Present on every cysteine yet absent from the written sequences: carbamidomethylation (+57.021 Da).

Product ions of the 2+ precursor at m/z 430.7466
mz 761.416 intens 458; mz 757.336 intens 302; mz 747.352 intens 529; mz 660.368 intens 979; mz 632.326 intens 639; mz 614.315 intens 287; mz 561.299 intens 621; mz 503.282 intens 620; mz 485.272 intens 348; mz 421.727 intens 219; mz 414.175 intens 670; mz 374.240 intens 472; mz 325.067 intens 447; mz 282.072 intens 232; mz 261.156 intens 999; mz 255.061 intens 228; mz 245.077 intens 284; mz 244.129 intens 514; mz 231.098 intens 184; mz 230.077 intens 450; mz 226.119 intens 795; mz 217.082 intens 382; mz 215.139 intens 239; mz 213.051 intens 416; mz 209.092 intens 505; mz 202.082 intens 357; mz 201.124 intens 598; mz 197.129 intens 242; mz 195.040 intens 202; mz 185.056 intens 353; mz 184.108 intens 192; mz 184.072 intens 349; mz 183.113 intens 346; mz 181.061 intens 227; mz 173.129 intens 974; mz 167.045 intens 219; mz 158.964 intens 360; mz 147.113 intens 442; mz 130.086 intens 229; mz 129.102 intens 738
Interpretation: VTVANQTK (confidence 0.99)
Modified residues: none
Elemental formula: C36H65N11O13
Calculated mass: 859.4763 Da
Explained intensity: 32%
Bonds covered: 5 of 7
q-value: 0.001
Protein match: C2 domain-containing protein (MGAL_10B020793, A0A8B6DMF0)
Residues: 235-242
Species: Mytilus galloprovincialis
Order not shown by the fragments: A4-N5, Q6-T7
Peaks accounted for:
y1-H2O	129.102
y1-NH3	130.086
y1	147.113
a2	173.129
b2-H2O	183.113
b2	201.124
b5	485.272
y5	561.299
y6	660.368
y7	761.416

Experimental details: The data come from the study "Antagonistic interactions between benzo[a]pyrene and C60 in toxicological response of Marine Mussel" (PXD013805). Biological source: Mytilus galloprovincialis. Marine mussels were exposed for 3 days to benzo[a]pyrene, fullerene (nC60) or mixtures of benzo[a]pyrene with 1 mg/L nC60, against a DMSO vehicle control, to study the interaction of the two contaminants. Label-free shotgun proteomics of digestive gland tissue (3 pooled mussels per replicate) was used alongside DNA damage biomarkers and chemical uptake measurements. The sample: material: digestive gland. Digestion enzyme: trypsin. MS instrument: LTQ Orbitrap Velos.